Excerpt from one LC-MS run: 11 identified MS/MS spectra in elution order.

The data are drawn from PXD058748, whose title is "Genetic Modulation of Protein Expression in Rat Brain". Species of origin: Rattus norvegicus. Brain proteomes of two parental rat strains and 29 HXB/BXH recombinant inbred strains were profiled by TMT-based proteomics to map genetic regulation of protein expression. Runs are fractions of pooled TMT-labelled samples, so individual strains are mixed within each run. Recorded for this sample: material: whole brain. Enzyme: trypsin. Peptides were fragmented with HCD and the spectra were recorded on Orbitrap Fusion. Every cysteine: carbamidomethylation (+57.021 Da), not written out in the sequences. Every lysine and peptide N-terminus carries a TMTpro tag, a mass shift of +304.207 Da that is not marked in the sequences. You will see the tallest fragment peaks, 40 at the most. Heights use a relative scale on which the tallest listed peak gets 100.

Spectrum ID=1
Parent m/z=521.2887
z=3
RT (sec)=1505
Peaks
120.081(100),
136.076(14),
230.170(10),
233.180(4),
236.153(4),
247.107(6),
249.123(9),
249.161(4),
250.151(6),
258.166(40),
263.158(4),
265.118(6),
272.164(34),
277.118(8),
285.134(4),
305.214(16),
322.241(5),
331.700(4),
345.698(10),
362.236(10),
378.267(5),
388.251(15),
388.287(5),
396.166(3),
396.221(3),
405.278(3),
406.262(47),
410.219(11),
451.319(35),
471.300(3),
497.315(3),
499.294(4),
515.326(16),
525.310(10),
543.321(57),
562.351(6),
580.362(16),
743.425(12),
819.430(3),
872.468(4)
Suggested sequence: THFEYEK, 99%
Mods: only the fixed ones | Elemental formula: C60[13C]14H110N12[15N]4O20 | Mass error: +0.6 ppm | Explained intensity: 75% | Cleavages seen: 6 of 6 | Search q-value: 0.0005 | Precursor neutral mass: 1560.844 Da
Ions assigned: 451.319 y1, 580.362 y2, 743.425 y3, 872.468 y4, 406.262 b1, 543.321 b2, 272.164 b2++, 345.698 b3++, 819.430 b4, 410.219 b4++, 562.351 y2-H2O, 525.310 b2-H2O, 263.158 b2-H2O++, 378.267 a1, 515.326 a2, 249.123 int(FE-CO), 277.118 int(FE), 285.134 int(HF), 120.081 imm. F, 136.076 imm. Y, 305.214 cleaved tag

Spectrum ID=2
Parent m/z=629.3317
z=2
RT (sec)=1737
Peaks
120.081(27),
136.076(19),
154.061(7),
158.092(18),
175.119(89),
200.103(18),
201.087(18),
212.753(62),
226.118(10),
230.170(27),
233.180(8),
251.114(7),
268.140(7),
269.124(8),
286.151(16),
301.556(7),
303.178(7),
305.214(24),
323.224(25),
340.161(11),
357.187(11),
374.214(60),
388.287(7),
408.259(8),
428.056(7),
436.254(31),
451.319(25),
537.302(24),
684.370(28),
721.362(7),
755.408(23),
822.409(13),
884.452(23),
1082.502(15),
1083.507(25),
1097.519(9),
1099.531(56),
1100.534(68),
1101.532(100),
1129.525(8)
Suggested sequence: MTFAEAQR, 99%
Mods: only the fixed ones | Elemental formula: C48[13C]7H89N13[15N]2O16S | Mass error: -1.5 ppm | Explained intensity: 46% | Cleavages seen: 7 of 7 | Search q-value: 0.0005 | Precursor neutral mass: 1256.649 Da
Ions assigned: 175.119 y1, 303.178 y2, 374.214 y3, 721.362 y6, 822.409 y7, 436.254 b1, 537.302 b2, 684.370 b3, 755.408 b4, 884.452 b5, 158.092 y1-NH3, 286.151 y2-NH3, 357.187 y3-NH3, 408.259 a1, 200.103 int(AQ), 201.087 int(AE), 120.081 imm. F, 305.214 cleaved tag

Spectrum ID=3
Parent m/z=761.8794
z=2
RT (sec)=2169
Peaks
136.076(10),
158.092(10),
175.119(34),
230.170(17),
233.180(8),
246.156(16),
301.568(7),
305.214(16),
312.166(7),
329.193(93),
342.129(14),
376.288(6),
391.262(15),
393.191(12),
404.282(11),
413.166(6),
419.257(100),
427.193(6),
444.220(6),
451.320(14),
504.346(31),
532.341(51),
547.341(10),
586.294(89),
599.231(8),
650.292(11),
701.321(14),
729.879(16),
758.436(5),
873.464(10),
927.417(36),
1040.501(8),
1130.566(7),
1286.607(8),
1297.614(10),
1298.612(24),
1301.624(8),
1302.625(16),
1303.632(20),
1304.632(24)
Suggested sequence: NIPEDAADM[Oxidation]AR, 99%
Mods: oxidation on M9 | Elemental formula: C56[13C]7H104N16[15N]2O23S | Mass error: +1.6 ppm | Explained intensity: 75% | Cleavages seen: 7 of 10 | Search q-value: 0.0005 | Precursor neutral mass: 1521.744 Da
Ions assigned: 175.119 y1, 246.156 y2, 393.191 y3, 650.292 y6, 419.257 b1, 532.341 b2, 758.436 b4, 873.464 b5, 1130.566 b8, 158.092 y1-NH3, 329.193 y3-CH4SO, 444.220 y4-CH4SO, 586.294 y6-CH4SO, 701.321 y7-CH4SO, 927.417 y9-CH4SO, 1040.501 y10-CH4SO, 391.262 a1, 504.346 a2, 729.879 parent-CH4SO++, 342.129 int(PED), 413.166 int(PEDA), 599.231 int(PEDAAD), 305.214 cleaved tag

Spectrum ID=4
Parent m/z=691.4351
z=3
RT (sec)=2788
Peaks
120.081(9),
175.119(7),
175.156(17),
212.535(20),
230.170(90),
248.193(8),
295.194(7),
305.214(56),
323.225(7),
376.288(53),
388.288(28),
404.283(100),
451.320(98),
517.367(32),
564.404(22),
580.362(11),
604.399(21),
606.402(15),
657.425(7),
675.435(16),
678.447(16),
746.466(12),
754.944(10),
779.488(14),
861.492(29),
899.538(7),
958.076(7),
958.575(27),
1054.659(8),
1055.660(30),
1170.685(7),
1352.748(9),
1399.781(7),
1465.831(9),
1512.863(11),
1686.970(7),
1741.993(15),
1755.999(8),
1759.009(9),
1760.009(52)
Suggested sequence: VLSAADKTNIK, 99%
Mods: only the fixed ones | Elemental formula: C74[13C]21H165N17[15N]6O26 | Mass error: +0.6 ppm | Explained intensity: 54% | Cleavages seen: 10 of 10 | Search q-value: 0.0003 | Precursor neutral mass: 2071.283 Da
Ions assigned: 451.320 y1, 564.404 y2, 678.447 y3, 779.488 y4, 606.402 y5++, 404.283 b1, 517.367 b2, 604.399 b3, 675.435 b4, 746.466 b5, 861.492 b6, 754.944 b9++, 657.425 b4-H2O, 376.288 a1, 305.214 cleaved tag

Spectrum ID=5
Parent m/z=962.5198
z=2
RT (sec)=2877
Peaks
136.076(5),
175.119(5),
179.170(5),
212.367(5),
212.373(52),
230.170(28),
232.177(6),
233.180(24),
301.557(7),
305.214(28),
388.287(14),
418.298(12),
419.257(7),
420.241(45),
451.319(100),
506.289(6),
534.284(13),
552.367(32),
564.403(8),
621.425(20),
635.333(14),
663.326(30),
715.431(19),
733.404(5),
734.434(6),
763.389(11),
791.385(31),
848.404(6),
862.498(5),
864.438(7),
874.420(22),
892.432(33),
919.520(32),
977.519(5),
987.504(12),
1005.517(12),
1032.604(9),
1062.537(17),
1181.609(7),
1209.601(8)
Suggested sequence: DNEQTIGFYTK, 99%
Mods: only the fixed ones | Elemental formula: C74[13C]14H136N16[15N]4O27 | Mass error: +0.8 ppm | Explained intensity: 71% | Cleavages seen: 10 of 10 | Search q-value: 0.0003 | Precursor neutral mass: 1923.025 Da
Ions assigned: 451.319 y1, 552.367 y2, 715.431 y3, 862.498 y4, 919.520 y5, 1032.604 y6, 420.241 b1, 534.284 b2, 663.326 b3, 791.385 b4, 892.432 b5, 1005.517 b6, 1062.537 b7, 1209.601 b8, 874.420 b5-H2O, 987.504 b6-H2O, 506.289 a2, 635.333 a3, 763.389 a4, 864.438 a5, 977.519 a6, 1181.609 a8, 136.076 imm. Y, 305.214 cleaved tag

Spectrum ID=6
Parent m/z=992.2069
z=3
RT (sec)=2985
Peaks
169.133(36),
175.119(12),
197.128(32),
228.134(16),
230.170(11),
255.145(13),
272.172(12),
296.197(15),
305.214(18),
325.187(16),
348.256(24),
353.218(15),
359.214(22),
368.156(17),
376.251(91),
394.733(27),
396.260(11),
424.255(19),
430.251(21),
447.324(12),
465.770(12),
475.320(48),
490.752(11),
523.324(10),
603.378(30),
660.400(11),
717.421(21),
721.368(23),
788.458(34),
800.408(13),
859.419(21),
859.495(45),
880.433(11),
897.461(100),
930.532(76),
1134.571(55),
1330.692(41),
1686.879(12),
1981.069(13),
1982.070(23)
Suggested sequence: AVQGGAAAPVVGAVQPVPGM[Oxidation]PPMTQAPR, 90%
Mods: oxidation on M20 | Elemental formula: C124[13C]7H217N35[15N]2O37S2 | Mass error: +4.6 ppm | Explained intensity: 82% | Cleavages seen: 12 of 27 | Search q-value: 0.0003 | Precursor neutral mass: 2973.599 Da
Ions assigned: 175.119 y1, 272.172 y2, 800.408 y7, 897.461 y8, 376.251 b1, 475.320 b2, 603.378 b3, 660.400 b4, 717.421 b5, 788.458 b6, 859.495 b7, 930.532 b8, 255.145 y2-NH3, 880.433 y8-NH3, 1134.571 y11-CH4SO, 1330.692 y13-CH4SO, 1981.069 y20-CH4SO, 348.256 a1, 447.324 a2, 169.133 int(PV-CO), 197.128 int(PV), 228.134 int(VQ), 296.197 int(PVV), 325.187 int(VQP), 353.218 int(PVVG), 424.255 int(VQPV), 523.324 int(PVVGAV), 305.214 cleaved tag, 1982.070 y20-CH4SO M+1

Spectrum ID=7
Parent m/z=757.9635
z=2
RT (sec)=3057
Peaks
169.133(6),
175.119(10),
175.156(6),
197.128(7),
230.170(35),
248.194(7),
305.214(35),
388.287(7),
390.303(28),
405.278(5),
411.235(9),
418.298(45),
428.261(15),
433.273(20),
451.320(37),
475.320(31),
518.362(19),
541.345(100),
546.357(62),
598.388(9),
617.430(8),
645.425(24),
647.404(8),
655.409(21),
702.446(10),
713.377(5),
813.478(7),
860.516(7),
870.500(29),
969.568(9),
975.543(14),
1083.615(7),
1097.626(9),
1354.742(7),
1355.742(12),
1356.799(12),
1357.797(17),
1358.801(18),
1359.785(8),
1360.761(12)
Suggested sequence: LGAVGGTGFK, 99%
Mods: only the fixed ones | Elemental formula: C57[13C]14H117N13[15N]4O18 | Mass error: +0.7 ppm | Explained intensity: 53% | Cleavages seen: 8 of 9 | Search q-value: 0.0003 | Precursor neutral mass: 1513.912 Da
Ions assigned: 451.320 y1, 598.388 y2, 655.409 y3, 813.478 y5, 870.500 y6, 969.568 y7, 1097.626 y9, 418.298 b1, 475.320 b2, 546.357 b3, 645.425 b4, 702.446 b5, 860.516 b7, 390.303 a1, 518.362 a3, 617.430 a4, 305.214 cleaved tag

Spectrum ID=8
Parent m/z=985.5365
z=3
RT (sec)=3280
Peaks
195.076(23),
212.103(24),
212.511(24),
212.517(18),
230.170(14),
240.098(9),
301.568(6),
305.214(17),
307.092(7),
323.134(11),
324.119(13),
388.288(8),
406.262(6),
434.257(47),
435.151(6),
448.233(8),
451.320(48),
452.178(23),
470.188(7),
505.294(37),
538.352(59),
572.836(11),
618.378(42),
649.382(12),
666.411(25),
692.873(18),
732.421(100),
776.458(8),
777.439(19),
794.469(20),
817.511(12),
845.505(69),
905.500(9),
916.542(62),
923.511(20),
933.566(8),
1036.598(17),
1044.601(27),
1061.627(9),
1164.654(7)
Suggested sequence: EALNLAQM[Oxidation]QEQTLQLEQQSK, 90%
Mods: oxidation on M8 | Elemental formula: C113[13C]14H214N30[15N]4O43S | Mass error: +6.8 ppm | Explained intensity: 73% | Cleavages seen: 14 of 19 | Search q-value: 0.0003 | Precursor neutral mass: 2953.588 Da
Ions assigned: 451.320 y1, 538.352 y2, 666.411 y3, 794.469 y4, 923.511 y5, 1036.598 y6, 1164.654 y7, 434.257 b1, 505.294 b2, 618.378 b3, 732.421 b4, 845.505 b5, 916.542 b6, 1044.601 b7, 649.382 y3-NH3, 776.458 y4-H2O, 777.439 y4-NH3, 905.500 y5-H2O, 406.262 a1, 817.511 a5, 305.214 cleaved tag

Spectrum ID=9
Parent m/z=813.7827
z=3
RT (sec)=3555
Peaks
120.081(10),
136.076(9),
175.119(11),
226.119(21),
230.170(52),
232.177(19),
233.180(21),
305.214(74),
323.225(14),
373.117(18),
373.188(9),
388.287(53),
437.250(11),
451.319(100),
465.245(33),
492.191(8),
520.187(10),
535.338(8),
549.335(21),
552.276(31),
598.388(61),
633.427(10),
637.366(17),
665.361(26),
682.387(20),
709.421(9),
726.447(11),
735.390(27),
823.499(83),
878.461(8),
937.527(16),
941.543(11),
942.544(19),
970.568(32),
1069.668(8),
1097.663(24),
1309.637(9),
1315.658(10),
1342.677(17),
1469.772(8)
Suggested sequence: CSLKPCDFPQFK, 99%
Mods: only the fixed ones | Elemental formula: C92[13C]21H178N20[15N]6O28S2 | Mass error: -0.4 ppm | Explained intensity: 70% | Cleavages seen: 9 of 11 | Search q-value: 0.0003 | Precursor neutral mass: 2438.326 Da
Ions assigned: 451.319 y1, 598.388 y2, 726.447 y3, 823.499 y4, 970.568 y5, 1342.677 y8, 465.245 b1, 552.276 b2, 665.361 b3, 1097.663 b4, 549.335 b4++, 1469.772 b7, 735.390 b7++, 709.421 y3-NH3, 437.250 a1, 637.366 a3, 1069.668 a4, 226.119 int(PQ), 373.117 int(PCD), 373.188 int(FPQ), 520.187 int(PCDF), 633.427 int(SLK), 120.081 imm. F, 305.214 cleaved tag

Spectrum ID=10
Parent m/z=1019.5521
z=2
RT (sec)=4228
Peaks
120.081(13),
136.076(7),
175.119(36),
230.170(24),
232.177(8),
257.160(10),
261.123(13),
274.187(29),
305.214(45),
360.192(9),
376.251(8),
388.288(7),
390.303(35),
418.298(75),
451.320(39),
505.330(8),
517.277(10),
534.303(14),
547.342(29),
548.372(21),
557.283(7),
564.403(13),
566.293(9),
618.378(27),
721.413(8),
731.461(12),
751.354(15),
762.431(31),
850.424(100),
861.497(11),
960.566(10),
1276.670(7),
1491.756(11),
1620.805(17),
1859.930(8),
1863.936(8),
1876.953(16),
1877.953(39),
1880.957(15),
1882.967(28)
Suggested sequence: LSQEVVLDVGCPYVR, 99%
Mods: only the fixed ones | Elemental formula: C84[13C]7H149N21[15N]2O27S | Mass error: +0.3 ppm | Explained intensity: 58% | Cleavages seen: 10 of 14 | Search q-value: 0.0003 | Precursor neutral mass: 2037.090 Da
Ions assigned: 175.119 y1, 274.187 y2, 534.303 y4, 751.354 y6, 850.424 y7, 1276.670 y11, 1620.805 y14, 418.298 b1, 505.330 b2, 762.431 b4, 861.497 b5, 960.566 b6, 257.160 y2-NH3, 517.277 y4-NH3, 390.303 a1, 261.123 int(PY), 360.192 int(PYV), 136.076 imm. Y, 305.214 cleaved tag

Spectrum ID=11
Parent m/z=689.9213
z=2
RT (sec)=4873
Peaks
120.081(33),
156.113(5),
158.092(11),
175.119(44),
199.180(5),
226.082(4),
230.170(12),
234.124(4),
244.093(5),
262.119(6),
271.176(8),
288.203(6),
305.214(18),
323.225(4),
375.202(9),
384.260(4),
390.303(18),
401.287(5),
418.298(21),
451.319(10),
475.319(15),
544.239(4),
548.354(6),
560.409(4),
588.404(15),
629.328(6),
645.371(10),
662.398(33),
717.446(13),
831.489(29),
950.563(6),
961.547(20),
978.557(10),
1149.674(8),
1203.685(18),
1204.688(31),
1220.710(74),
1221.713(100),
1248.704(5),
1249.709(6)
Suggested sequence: IGLENFLLR, 99%
Mods: only the fixed ones | Elemental formula: C58[13C]7H108N14[15N]2O16 | Mass error: -1.8 ppm | Explained intensity: 55% | Cleavages seen: 8 of 8 | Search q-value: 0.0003 | Precursor neutral mass: 1377.828 Da
Ions assigned: 175.119 y1, 288.203 y2, 401.287 y3, 548.354 y4, 662.398 y5, 961.547 y8, 418.298 b1, 475.319 b2, 588.404 b3, 717.446 b4, 831.489 b5, 978.557 b6, 158.092 y1-NH3, 271.176 y2-NH3, 384.260 y3-NH3, 645.371 y5-NH3, 390.303 a1, 560.409 a3, 950.563 a6, 226.082 int(EN-H2O), 234.124 int(NF-CO), 244.093 int(EN), 262.119 int(NF), 375.202 int(NFL), 120.081 imm. F, 305.214 cleaved tag